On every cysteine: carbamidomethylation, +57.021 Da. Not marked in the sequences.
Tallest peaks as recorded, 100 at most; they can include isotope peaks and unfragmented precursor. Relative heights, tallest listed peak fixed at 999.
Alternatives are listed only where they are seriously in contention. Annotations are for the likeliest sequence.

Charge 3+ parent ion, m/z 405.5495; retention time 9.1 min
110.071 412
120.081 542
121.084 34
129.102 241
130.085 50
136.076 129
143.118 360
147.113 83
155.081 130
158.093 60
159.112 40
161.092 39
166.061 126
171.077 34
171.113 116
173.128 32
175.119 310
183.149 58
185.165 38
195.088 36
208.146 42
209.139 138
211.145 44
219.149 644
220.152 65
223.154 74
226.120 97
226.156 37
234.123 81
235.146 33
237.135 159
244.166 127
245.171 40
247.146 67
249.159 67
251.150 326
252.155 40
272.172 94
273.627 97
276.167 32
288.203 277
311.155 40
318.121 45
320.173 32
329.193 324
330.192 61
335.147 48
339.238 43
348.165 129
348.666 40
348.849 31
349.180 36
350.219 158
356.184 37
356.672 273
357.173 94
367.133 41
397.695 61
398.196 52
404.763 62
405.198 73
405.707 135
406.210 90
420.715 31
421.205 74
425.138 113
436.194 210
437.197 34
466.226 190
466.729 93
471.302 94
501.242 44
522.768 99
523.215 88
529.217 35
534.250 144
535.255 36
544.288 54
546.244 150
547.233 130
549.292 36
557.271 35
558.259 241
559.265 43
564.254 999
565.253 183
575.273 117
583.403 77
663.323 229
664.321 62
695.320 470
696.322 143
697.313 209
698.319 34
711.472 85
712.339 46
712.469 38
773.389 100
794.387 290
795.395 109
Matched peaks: immonium H (110.07), a2 (143.12), y1-NH3 (158.09), b2 (171.11), y1 (175.12), y2 (272.17), y9³⁺ (311.16), y3 (329.19), y7²⁺ (348.17), y7²⁺ M+1 (348.67), y10³⁺ (348.85), y10³⁺ M+1 (349.18), internal-VLH (350.22), internal-HGGN[+0.9840] (367.13), y8²⁺ (397.70), y8²⁺ M+1 (398.20), y9²⁺ (466.23), y9²⁺ M+1 (466.73), y5 (501.24), y10²⁺ (522.77), y6 (558.26), y6 M+1 (559.27), y7 (695.32), y7 M+1 (696.32), y8 (794.39), y8 M+1 (795.40)
Matches:
1) AVLHVHGGN[+0.9840]GPR (0.95)
Elemental formula: C52H83N19O15
Theoretical neutral mass: 1213.6316 Da
Matched intensity: 32%
From protein: Basement membrane-specific heparan sulfate proteoglycan core protein (HSPG2, A0AAA9TDR0)
Position in protein: 1948-1959
Organism: Bos taurus

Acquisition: The sample derives from Bos taurus. Conditions of this sample: strain: Holstein; material: rumen epithelium. Enzymatic digestion was performed using trypsin. The peptide ions were fragmented by HCD; the mass spectrometer was Q Exactive HF.